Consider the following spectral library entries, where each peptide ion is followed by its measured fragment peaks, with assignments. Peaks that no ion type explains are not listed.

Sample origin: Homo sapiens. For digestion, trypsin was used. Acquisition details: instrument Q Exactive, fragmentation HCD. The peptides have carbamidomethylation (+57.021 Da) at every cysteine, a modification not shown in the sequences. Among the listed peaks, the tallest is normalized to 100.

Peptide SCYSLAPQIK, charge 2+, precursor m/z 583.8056
(86.097 | 100) (Imm-L/I)
(136.077 | 71) (Imm-Y)
(485.315 | 37) (y4)
(248.073 | 33) (b2)
(129.104 | 28) (y1-H2O)
(147.115 | 24) (y1)
(756.469 | 22) (y7)
(919.542 | 21) (y8)
(201.126 | 21) (internal-SL)
(84.082 | 20) (Imm-K-NH3)
(101.072 | 15) (Imm-Q)
(556.355 | 13) (y5)
(226.122 | 13) (internal-PQ)
(84.046 | 11) (Imm-Q-NH3)
(220.077 | 11) (a2)
(130.087 | 10) (y1-NH3)
(669.428 | 6) (y6)
(251.106 | 6) (internal-YS)
(183.114 | 6) (internal-SL-H2O)
(260.201 | 5) (y2)
Probability: 0.99